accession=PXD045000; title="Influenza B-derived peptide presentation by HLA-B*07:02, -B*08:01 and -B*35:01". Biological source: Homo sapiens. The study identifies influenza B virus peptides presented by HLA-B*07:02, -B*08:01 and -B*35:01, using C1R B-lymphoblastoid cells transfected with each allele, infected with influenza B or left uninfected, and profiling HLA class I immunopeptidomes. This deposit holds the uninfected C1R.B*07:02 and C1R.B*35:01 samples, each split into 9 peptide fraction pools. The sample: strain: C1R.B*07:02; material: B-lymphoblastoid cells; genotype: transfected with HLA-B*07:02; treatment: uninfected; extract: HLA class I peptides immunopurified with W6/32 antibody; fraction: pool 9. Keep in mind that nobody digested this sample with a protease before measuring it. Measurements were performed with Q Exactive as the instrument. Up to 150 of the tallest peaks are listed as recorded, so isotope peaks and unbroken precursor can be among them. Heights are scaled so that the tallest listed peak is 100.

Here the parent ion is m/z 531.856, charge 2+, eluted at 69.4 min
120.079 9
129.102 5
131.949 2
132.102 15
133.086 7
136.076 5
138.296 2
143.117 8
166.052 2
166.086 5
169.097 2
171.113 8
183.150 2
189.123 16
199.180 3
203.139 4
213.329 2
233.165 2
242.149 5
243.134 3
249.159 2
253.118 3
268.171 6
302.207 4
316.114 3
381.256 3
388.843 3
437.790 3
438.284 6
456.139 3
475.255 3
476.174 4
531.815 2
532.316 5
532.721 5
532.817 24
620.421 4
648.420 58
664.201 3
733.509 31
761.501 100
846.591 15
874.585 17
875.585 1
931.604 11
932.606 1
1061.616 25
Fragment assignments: y1 +L at 132.102 | y2 +G at 189.123 | y3 +L at 302.207 | b4 at 438.284 | b5^2 +P at 268.171 | b6 +L at 648.420 | b7 +I at 761.501 | b7^2 at 381.256 | b8 +L at 874.585 | b8^2 at 437.790 | b9 +G at 931.604 | y2-H2O at 171.113 | a6 at 620.421 | a7 at 733.509 | a8 at 846.591 | int PA at 169.097 | b8+i at 875.585 | b9+i at 932.606
Candidates:
* RPALPLILGL	0.99
Chemical formula: C51H91N13O11
Calculated mass: 1061.6961 Da
Matched intensity: 67%
Cleavages seen: 6 of 9
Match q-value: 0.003
From protein: Chondroitin sulfate glucuronyltransferase (CHPF2, Q9P2E5)
Species: Homo sapiens
Order not fixed by the main ion series: R1-L4